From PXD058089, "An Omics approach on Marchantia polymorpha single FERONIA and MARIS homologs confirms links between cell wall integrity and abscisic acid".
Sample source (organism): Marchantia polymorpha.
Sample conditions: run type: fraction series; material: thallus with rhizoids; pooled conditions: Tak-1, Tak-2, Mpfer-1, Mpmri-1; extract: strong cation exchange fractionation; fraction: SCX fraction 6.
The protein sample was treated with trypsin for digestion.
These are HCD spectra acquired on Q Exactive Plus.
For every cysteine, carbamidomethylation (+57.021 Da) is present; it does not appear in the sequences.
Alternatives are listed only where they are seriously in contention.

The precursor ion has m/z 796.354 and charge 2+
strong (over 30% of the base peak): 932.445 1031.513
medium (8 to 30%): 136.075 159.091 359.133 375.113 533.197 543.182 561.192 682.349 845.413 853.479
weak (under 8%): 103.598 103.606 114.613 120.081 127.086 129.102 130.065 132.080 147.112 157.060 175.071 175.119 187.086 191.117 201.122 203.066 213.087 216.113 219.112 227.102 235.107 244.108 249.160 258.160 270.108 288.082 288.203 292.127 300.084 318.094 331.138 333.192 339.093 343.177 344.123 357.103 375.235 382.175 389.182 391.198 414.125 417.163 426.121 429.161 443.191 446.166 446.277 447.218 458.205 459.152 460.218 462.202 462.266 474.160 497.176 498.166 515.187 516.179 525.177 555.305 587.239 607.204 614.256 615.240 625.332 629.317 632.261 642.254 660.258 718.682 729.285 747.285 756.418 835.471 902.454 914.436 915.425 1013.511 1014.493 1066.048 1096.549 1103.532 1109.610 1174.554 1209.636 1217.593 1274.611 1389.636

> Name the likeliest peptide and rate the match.
SDDGWVSYGYSSLR
P(correct): 99%
Other candidates: none found

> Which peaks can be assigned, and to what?
175.119 = y1; 288.203 = y2; 375.235 = y3; 462.266 = y4; 625.332 = y5; 682.349 = y6; 845.413 = y7; 932.445 = y8; 1031.513 = y9; 1217.593 = y10; 1274.611 = y11; 1389.636 = y12; 203.066 = b2; 318.094 = b3; 375.113 = b4; 561.192 = b5; 660.258 = b6; 747.285 = b7; 914.436 = y8-H2O; 915.425 = y8-NH3; 1013.511 = y9-H2O; 1014.493 = y9-NH3; 300.084 = b3-H2O; 357.103 = b4-H2O; 543.182 = b5-H2O; 642.254 = b6-H2O; 729.285 = b7-H2O; 175.071 = a2; 533.197 = a5; 632.261 = a6; 201.122 = int. SL; 216.113 = int. GW-CO; 244.108 = int. GW; 288.082 = int. DDG; 343.177 = int. GWV; 359.133 = int. DGW; 458.205 = int. DGWV; 474.160 = int. DDGW; 136.075 = imm. Y; 159.091 = imm. W

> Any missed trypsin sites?
No missed cleavages.

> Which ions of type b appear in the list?
b2, b3, b4, b5, b6 and b7.

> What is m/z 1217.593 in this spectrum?
That's y10 at m/z 1217.593, in other words the last 10 residues (WVSYGYSSLR), charge 1+.